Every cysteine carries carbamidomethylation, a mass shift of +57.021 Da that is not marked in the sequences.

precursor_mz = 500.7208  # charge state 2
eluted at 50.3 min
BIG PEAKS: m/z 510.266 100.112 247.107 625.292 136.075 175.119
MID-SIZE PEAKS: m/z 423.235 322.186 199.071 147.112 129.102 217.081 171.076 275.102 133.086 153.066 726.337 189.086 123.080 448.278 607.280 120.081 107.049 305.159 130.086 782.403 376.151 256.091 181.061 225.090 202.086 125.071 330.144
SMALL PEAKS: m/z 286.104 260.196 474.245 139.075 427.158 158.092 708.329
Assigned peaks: imm F at 120.081, imm Y at 136.075, y1-NH3 at 158.092, int. ST-H2O at 171.076, y1 at 175.119, int. ST at 189.086, int. TD-H2O at 199.071, int. TD at 217.081, a2 at 247.107, b2 at 275.102, y2-NH3 at 305.159, y2 at 322.186, b3 at 376.151, y3 at 423.235, y4 at 510.266, y5-H2O at 607.280, y5 at 625.292, y6-H2O at 708.329, y6 at 726.337
Peptide call: [-17.0265]-QYTDSTFR 0.99
Precursor mass error: -2.7 ppm | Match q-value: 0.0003 | Taxon: Homo sapiens | Residues whose order the peaks leave open: Q1-Y2

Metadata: Species in the dataset: Mycobacterium tuberculosis and Homo sapiens. Proteolysis was carried out with trypsin. Acquired on Q Exactive with HCD.